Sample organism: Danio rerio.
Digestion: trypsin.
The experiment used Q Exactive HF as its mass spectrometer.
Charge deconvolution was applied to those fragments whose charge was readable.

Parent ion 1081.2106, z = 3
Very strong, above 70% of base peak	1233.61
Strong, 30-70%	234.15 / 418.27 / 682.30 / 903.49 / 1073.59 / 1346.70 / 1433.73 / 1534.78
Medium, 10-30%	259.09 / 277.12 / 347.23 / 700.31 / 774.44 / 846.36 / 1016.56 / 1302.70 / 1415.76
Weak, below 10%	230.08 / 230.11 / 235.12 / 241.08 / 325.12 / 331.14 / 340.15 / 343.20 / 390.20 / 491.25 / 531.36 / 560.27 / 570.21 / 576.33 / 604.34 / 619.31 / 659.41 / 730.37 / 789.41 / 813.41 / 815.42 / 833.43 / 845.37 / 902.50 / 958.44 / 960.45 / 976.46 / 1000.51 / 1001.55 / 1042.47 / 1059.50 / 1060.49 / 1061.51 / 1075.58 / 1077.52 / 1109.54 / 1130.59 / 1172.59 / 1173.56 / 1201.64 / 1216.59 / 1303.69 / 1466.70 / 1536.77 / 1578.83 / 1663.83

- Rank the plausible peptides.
  EEVDNLYLTLFELQTSIC[+57.0215]GLEDQIALSK (prob. 99%)

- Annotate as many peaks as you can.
  y2 (234.15); y3 (347.23); y4 (418.27); y5 (531.36); y6 (659.41); y7 (774.44); y8 (903.49); y9 (1016.56); y10 (1073.59); y11 (1233.61); y12 (1346.70); y13 (1433.73); y14 (1534.78); b2 (259.09); b6 (700.31); b8 (976.46); b9 (1077.52); b12 (1466.70); y11-NH3 (1216.59); b2-H2O (241.08); b3-H2O (340.15); b5-NH3 (570.21); b6-H2O (682.30); b7-H2O (845.37); b7-NH3 (846.36); b8-H2O (958.44); b9-H2O (1059.50); b9-NH3 (1060.49); b10-H2O (1172.59); b10-NH3 (1173.56); int(DN) (230.08); int(QT) (230.11); int(FE) (277.12); int(IC[+57.0215]G) (331.14); int(LQT) (343.20); int(LFE) (390.20); int(TLFE) (491.25)

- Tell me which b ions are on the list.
  b2, b6, b8, b9 and b12.

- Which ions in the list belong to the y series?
  y2, y3, y4, y5, y6, y7, y8, y9, y10, y11, y12, y13 and y14.

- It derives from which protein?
  Uncharacterized protein LOC566445 (si:dkey-183i3.5, A0AB13A9X0), residues 268 to 295.

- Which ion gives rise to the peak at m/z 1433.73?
  The peak at m/z 1433.73 comes from y13, that is, the last 13 residues (SICGLEDQIALSK), charge 1+.